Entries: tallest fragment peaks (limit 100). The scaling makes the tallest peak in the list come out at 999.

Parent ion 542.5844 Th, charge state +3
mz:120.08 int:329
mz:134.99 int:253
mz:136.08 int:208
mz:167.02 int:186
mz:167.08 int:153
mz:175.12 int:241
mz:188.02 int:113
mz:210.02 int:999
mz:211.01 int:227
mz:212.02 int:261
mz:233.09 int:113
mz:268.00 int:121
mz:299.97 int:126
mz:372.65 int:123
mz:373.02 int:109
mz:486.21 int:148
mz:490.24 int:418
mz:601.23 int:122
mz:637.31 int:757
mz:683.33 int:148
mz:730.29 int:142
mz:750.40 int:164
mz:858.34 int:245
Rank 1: EMSRDEQLFWER
Conf.: 90%
PTMs: none; Formula: C70H104N20O23S; Calculated mass: 1624.7304 Da; Precursor error: +0.6 ppm; Neutral mass: 1624.731 Da
Peak identities: immonium F 120.08 | y_1+ 175.12 | a_2+ 233.09 | b_4-H2O+ 486.21 | y_3+ 490.24 | b_5-H2O+ 601.23 | y_4+ 637.31 | y_10++ 683.33 | b_6-H2O+ 730.29 | y_5+ 750.40 | b_7-H2O+ 858.34

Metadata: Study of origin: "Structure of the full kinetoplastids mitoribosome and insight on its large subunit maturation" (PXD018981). Species in the dataset: Leishmania tarentolae and Trypanosoma cruzi cruzi. Protease for the digest: trypsin. Run on Q Exactive.